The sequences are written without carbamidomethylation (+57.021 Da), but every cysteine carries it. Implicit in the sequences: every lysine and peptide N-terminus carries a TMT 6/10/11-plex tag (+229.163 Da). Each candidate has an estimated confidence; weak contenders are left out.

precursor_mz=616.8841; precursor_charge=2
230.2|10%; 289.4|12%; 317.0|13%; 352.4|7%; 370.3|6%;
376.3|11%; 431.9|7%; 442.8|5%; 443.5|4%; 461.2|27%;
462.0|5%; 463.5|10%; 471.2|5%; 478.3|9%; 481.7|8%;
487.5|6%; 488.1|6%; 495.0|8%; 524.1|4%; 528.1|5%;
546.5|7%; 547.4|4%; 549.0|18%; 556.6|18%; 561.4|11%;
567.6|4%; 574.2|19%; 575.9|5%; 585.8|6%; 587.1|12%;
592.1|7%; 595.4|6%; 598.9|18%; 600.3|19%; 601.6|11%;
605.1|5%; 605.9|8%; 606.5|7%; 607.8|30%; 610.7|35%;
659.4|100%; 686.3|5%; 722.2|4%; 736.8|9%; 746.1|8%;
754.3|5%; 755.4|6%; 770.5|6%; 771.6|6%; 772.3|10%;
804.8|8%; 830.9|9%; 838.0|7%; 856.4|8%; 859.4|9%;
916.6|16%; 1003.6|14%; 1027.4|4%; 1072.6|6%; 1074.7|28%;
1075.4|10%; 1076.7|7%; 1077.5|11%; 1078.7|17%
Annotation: 376.3 y(1) +K, 463.5 y(2) +S, 659.4 y(4) +PV, 772.3 y(5) +L, 859.4 y(6) +S, 916.6 y(7) +G, 317.0 b(1) +S, 461.2 b(3) +GS, 574.2 b(4) +L, 770.5 b(6) +PV, 754.3 y(5)-H2O, 755.4 y(5)-NH3, 607.8 prec-H2O^2+, 462.0 b(3) iso1
Assignment: SGSLPVSK
Conf.: 0.98
Modifications: only the fixed ones
Mass error: -0.4 ppm
Explained intensity: 36%
From protein: tRNA-queuosine alpha-mannosyltransferase (Gtdc1, Q8BW56)
Protein positions: 243-250
Residues the ladder does not order: P5-V6

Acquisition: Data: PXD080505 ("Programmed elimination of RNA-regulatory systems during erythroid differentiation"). Organisms in this study: Homo sapiens and Mus musculus. Conditions of this sample: material: sorted blood reticulocytes; method: TMT multiplexed, SPS-MS3 with FAIMS; fraction: BPRP fraction 10. The digestion used trypsin. Fragment ions were generated by CID. MS2 resolution: low (0.5 m/z tolerance).